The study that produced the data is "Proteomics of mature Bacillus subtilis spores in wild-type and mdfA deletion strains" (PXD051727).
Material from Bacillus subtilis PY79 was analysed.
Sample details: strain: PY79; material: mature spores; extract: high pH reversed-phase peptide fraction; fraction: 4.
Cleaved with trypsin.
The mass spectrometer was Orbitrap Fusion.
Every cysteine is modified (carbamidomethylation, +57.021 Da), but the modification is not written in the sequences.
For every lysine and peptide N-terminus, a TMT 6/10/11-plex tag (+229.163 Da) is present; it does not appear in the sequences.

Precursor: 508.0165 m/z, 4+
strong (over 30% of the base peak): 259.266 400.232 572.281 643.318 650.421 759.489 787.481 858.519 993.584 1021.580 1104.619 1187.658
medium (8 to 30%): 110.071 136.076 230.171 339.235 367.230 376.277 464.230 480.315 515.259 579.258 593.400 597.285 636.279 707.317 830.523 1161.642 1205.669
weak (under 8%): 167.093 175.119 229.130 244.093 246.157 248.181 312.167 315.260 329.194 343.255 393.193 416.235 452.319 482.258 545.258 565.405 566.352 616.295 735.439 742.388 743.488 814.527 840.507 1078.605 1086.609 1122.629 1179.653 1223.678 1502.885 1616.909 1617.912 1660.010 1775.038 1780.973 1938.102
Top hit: LHIGHAYTTVAGDAM[+15.9949]AR
Confidence in the match: 99%
Molecular formula: C85[13C]4H142N25[15N]O26S; Calculated monoisotopic mass: 2028.0414 Da; Intensity explained: 77%; Bond coverage: 16 of 16; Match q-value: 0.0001; Taxon: Bacillus subtilis; Order not fixed by the main ion series: none
Explained peaks: 175.119: y1+, 246.157: y2+, 393.193: y3+, 464.230: y4+, 579.258: y5+, 636.279: y6+, 707.317: y7+, 343.255: b1+, 480.315: b2+, 593.400: b3+, 650.421: b4+, 787.481: b5+, 858.519: b6+, 1021.580: b7+, 1122.629: b8+, 1223.678: b9+, 229.130: y2-NH3+, 329.194: y3-CH4SO+, 400.232: y4-CH4SO+, 515.259: y5-CH4SO+, 572.281: y6-CH4SO+, 643.318: y7-CH4SO+, 742.388: y8-CH4SO+, 840.507: b6-H2O+, 1104.619: b8-H2O+, 1205.669: b9-H2O+, 315.260: a1+, 452.319: a2+, 565.405: a3+, 759.489: a5+, 830.523: a6+, 993.584: a7+, 244.093: int. AGD, 110.071: imm(H), 136.076: imm(Y), 230.171: tag ion